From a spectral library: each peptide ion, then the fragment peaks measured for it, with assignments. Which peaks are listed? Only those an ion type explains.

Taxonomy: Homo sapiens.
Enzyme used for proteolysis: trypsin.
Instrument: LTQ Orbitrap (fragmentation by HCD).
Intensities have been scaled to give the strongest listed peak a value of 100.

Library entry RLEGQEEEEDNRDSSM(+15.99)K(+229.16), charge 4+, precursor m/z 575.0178
101.0705 <9> [imm(Q)]
102.0547 <50> [imm(E)]
230.1701 <40> [tag ion]
231.0968 <9> [internal EE-CO]
241.0815 <48> [internal EE-H2O]
242.1971 <9> [a2]
259.0912 <12> [internal EE]
270.1924 <27> [b2]
371.2393 <10> [a3]
376.2747 <83> [y1]
399.2337 <66> [b3]
438.2450 <8> [b4-H2O]
456.2550 <37> [b4]
459.3118 <14> [y2-CH4SO]
509.7755 <58> [y7-CH4SO 2+]
541.7750 <39> [y7 2+]
546.3423 <9> [y3-CH4SO]
556.3191 <37> [a5]
567.2883 <37> [b5-NH3]
584.3133 <100> [b5]
599.2892 <46> [y8 2+]
631.8106 <46> [y9-CH4SO 2+]
654.8055 <12> [y9-H2O 2+]
663.8077 <33> [y9 2+]
685.3609 <29> [a6]
696.3312 <88> [b6-NH3]
713.3558 <80> [b6]
728.3293 <47> [y10 2+]
760.8520 <30> [y11-CH4SO 2+]
792.8570 <17> [y11 2+]
814.3997 <16> [a7]
825.3726 <14> [b7-NH3]
842.3973 <30> [b7]
971.4388 <10> [b8]
Confidence: 99%

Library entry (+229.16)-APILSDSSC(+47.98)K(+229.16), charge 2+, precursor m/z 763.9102
183.1491 <2> [internal PI-CO]
211.1438 <2> [internal PI]
230.1700 <23> [tag ion]
273.2122 <10> [a1]
301.2070 <26> [b1]
359.2491 <1> [y1-NH3]
376.2752 <100> [y1]
398.2590 <3> [b2]
483.3484 <5> [a3]
509.2603 <1> [y2-H2O]
511.3431 <14> [b3]
527.2687 <7> [y2]
596.4321 <3> [a4]
614.2999 <2> [y3]
624.4272 <12> [b4]
701.3323 <3> [y4]
711.4590 <4> [b5]
816.3582 <1> [y5]
826.4863 <10> [b6]
903.3918 <3> [y6]
913.5157 <5> [b7]
972.5536 <3> [a8]
982.5404 <3> [b8-H2O]
1000.5501 <12> [b8]
1016.4760 <2> [y7]
1226.6129 <3> [y9]
Confidence: 90%

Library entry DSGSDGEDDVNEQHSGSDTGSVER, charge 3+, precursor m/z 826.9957
102.0543 <6> [imm(E)]
110.0708 <10> [imm(H)]
145.0600 <21> [internal SG]
159.0754 <6> [internal TG]
175.0712 <35> [a2]
175.1188 <35> [y1]
185.0550 <37> [b2-H2O]
203.0657 <27> [b2]
242.0764 <57> [b3-H2O]
244.0916 <10> [internal NE]
260.0864 <5> [b3]
302.0974 <19> [internal DGE]
329.1089 <8> [b4-H2O]
347.1184 <20> [b4]
417.1230 <10> [internal DGED]
547.2815 <22> [y5]
566.2523 <25> [y11 2+]
648.3290 <60> [y6]
694.8032 <6> [y13 2+]
734.2623 <6> [b14-H2O 2+]
743.3107 <12> [y14-NH3 2+]
751.8251 <22> [y14 2+]
792.8491 <7> [y15-NH3 2+]
801.3575 <21> [y15 2+]
850.3846 <10> [y8]
858.8704 <11> [y16 2+]
907.4072 <63> [y9]
916.3850 <26> [y17 2+]
994.4406 <100> [y10]
1000.4138 <6> [y19-H2O 2+]
1009.4147 <20> [y19 2+]
1058.4172 <8> [y20-NH3 2+]
1066.9291 <23> [y20 2+]
1131.4958 <66> [y11]
1242.5286 <6> [y12-NH3]
1243.5284 <8> [y12-NH3 M+1]
1259.5625 <19> [y12]
Confidence: 99%

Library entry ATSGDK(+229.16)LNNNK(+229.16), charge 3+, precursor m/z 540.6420
145.0969 <25> [a2]
155.0813 <14> [b2-H2O]
173.0918 <20> [b2]
230.1699 <100> [tag ion]
242.1135 <11> [b3-H2O]
260.0872 <7> [internal SGD]
376.2749 <79> [y1]
473.2913 <20> [y2-NH3]
490.3176 <61> [y2]
530.3127 <25> [internal GDK(+229.16)]
586.3636 <10> [y6-NH3 2+]
587.3317 <16> [y3-NH3]
594.8749 <23> [y6 2+]
604.3602 <74> [y3]
617.3446 <38> [internal SGDK(+229.16)]
643.3940 <8> [internal GDK(+229.16)L]
652.3879 <9> [y7 2+]
672.3862 <14> [y8-NH3 2+]
680.8979 <24> [y8 2+]
701.3768 <19> [y4-NH3]
715.9027 <28> [y9-NH3 2+]
718.4022 <58> [y4]
724.4099 <51> [y9 2+]
789.4256 <16> [b6]
814.4595 <10> [y5-NH3]
831.4844 <15> [y5]
902.5107 <7> [b7]
Confidence: 99%